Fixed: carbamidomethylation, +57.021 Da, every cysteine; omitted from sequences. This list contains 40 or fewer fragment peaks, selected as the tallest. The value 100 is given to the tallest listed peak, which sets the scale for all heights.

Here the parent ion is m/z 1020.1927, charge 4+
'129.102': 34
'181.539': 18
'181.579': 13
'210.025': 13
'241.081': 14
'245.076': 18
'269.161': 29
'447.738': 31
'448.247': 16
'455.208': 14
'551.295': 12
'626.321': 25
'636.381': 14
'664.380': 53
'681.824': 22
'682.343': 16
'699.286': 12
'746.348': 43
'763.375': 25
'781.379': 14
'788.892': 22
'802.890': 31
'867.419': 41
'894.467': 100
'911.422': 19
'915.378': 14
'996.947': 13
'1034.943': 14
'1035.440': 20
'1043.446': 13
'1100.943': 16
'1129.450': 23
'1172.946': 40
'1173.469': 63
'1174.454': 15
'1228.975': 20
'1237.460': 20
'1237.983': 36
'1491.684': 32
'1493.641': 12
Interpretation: LKDLGHPVEEEDELESGDQEDEDDESEDPGKDLDHI
Reliability: fairly confident
Theoretical neutral mass: 4076.7254 Da
Explained intensity: 55%
Bond coverage: 10 of 35
Stretches of unproven order: L1-H6, P7-D12, Q19-D28, P29-D34, H35-I36
Assigned peaks: {"245.076": "internal ED", "269.161": "y2", "447.738": "y8^2", "636.381": "a6", "664.380": "b6", "681.824": "b12^2", "746.348": "b13^2", "802.890": "b14^2", "867.419": "b15^2", "894.467": "y8", "996.947": "b18^2", "1100.943": "y19^2", "1129.450": "y20^2", "1172.946": "y21^2", "1228.975": "y22-17^2", "1237.460": "y22^2", "1491.684": "b13"}

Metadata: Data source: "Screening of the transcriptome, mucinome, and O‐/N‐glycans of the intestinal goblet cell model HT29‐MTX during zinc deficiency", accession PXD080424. The material is from Homo sapiens. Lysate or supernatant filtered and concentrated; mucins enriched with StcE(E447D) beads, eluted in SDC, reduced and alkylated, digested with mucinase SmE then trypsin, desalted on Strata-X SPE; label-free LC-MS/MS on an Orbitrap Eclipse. Protease: trypsin. Precursors were fragmented using HCD; instrument: Orbitrap Eclipse.